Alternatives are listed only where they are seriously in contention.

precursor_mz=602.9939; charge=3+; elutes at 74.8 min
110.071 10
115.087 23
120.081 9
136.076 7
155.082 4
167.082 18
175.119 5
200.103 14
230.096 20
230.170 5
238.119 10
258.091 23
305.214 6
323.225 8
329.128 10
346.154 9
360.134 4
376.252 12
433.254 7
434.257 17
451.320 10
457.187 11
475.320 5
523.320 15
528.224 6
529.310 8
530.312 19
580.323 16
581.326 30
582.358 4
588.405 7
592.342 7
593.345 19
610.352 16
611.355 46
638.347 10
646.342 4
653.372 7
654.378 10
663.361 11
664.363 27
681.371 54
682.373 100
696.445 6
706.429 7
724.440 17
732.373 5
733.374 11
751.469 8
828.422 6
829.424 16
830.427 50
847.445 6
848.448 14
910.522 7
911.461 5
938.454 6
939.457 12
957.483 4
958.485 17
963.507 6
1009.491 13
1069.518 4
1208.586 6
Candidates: {"[TMTpro]-AFSIQGAPSDSGPLR": "high, 90%"}
Bonds covered: 6 of 14; Precursor neutral mass: 1805.960 Da
Labelled peaks: immonium F 120.08 | y1 175.12 | whole tag 305.21 | b1 376.25 | b2 523.32 | y5 529.31 | a3 582.36 | b3-H2O 592.34 | b3 610.35 | y8 828.42 | y10-NH3 939.46

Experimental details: Sample species: Rattus norvegicus. Experimental condition: material: hippocampus; time: young adult (8 weeks old at start); tmt mix: ethanol gavage and water gavage rats; fraction: 6. The peptides result from digestion with trypsin. MS/MS acquired on Q Exactive HF.